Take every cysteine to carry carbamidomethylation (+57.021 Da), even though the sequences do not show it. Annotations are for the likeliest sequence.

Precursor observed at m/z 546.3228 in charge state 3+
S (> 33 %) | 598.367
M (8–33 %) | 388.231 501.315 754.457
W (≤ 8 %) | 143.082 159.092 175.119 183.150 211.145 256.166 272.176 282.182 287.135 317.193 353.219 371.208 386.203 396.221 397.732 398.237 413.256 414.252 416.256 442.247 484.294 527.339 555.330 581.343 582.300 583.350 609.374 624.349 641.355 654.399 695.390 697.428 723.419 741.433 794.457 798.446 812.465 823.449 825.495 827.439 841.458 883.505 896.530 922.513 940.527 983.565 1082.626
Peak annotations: 143.082 is b2 | 159.092 is imm(W) | 175.119 is y1 | 183.150 is int. PL-CO | 211.145 is int. PL | 256.166 is b3 | 282.182 is int. PLA | 287.135 is int. SAAG | 317.193 is y3 | 353.219 is int. PLAA | 371.208 is y4-NH3 | 388.231 is y4 | 413.256 is int. LWL | 414.252 is a4 | 442.247 is b4 | 484.294 is int. ALWL | 501.315 is y5 | 555.330 is b5 | 581.343 is y6-NH3 | 598.367 is y6 | 654.399 is b6 | 723.419 is b7-H2O | 741.433 is b7 | 754.457 is y8 | 794.457 is b8-H2O | 812.465 is b8 | 825.495 is y9 | 883.505 is b9 | 896.530 is y10 | 922.513 is b10-H2O | 940.527 is b10 | 983.565 is y11 | 1082.626 is y12
Top candidate: AALWLVSAAGVPLAAAR
Probability: 0.99
Calculated mass: 1635.9461 Da
Intensity explained: 89%
Bonds covered: 14 of 16
Species: Trichoplusia ni

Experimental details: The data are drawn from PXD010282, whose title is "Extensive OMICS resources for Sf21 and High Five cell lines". Species in the dataset: Spodoptera frugiperda and Trichoplusia ni. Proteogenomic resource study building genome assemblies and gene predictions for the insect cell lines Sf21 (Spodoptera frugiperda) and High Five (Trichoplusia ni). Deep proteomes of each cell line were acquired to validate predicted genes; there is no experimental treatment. The protein sample was treated with trypsin for digestion. The software merged each recognised isotope cluster into one peak at charge 1.